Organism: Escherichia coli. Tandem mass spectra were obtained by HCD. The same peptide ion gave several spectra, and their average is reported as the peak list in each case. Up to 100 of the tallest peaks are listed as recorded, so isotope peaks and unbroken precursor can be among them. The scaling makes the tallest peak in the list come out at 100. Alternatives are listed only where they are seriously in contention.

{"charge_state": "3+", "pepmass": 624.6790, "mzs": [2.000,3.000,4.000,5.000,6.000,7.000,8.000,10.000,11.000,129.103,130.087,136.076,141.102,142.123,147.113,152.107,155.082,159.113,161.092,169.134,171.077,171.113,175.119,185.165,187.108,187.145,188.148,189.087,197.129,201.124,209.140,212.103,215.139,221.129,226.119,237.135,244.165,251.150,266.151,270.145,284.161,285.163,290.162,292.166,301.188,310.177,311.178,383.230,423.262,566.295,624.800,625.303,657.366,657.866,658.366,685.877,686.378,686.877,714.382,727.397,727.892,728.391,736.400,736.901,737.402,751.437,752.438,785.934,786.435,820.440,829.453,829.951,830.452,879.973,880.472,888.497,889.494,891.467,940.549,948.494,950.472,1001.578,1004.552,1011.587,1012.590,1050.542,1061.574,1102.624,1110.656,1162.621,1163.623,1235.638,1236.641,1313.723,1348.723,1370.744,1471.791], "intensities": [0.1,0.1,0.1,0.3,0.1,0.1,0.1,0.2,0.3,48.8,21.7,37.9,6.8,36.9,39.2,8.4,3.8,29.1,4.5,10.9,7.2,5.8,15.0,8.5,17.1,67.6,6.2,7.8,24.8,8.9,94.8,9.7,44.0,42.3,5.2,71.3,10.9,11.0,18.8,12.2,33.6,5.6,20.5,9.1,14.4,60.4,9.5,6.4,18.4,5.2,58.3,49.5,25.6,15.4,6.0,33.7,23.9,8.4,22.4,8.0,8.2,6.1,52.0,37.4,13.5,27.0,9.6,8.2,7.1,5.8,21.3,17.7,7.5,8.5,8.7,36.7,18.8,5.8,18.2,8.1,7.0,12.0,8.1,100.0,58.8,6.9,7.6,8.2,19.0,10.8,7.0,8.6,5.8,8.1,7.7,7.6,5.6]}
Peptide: ITSVTGPNTLHGTAVIYK 0.99
Calculated monoisotopic mass: 1871.0153 Da
Intensity explained: 56%
Bond coverage: 13 of 17
Protein match: Multiple stress resistance protein BhsA (bhsA, P0AB40)
Location: 68-85
Species: Escherichia coli
Order taken from the database: P7-N8, G12-V15
Annotation: 129.103 = y1-H2O, 130.087 = y1-NH3, 136.076 = Imm-Y, 147.113 = y1, 155.082 = internal GP, 159.113 = internal SV-CO, 161.092 = internal TS-CO, 171.077 = internal TS-H2O, 171.113 = internal AV, 187.108 = internal SV, 187.145 = a2, 188.148 = a2 13C, 189.087 = internal TS, 197.129 = b2-H2O, 201.124 = internal VT, 212.103 = internal PN, 215.139 = b2, 251.150 = internal LH, 284.161 = b3-H2O, 285.163 = b3-H2O 13C, 292.166 = y2-H2O, 310.177 = y2, 311.178 = y2 13C, 383.230 = b4-H2O, 423.262 = y3, 657.366 = y12(2+), 657.866 = y12(2+) 13C, 658.366 = y12(2+) 13C2, 685.877 = y13(2+), 686.378 = y13(2+) 13C, 686.877 = y13(2+) 13C2, 727.397 = y14-H2O(2+), 727.892 = y14-NH3(2+), 728.391 = y14-NH3(2+) 13C, 736.400 = y14(2+), 736.901 = y14(2+) 13C, 737.402 = y14(2+) 13C2, 751.437 = y7, 752.438 = y7 13C, 785.934 = y15(2+), 786.435 = y15(2+) 13C, 820.440 = y16-H2O(2+), 829.453 = y16(2+), 829.951 = y16(2+) 13C, 830.452 = y16(2+) 13C2, 879.973 = y17(2+), 880.472 = y17(2+) 13C, 888.497 = y8, 889.494 = y8 13C, 1001.578 = y9, 1102.624 = y10, 1313.723 = y12, 1370.744 = y13, 1471.791 = y14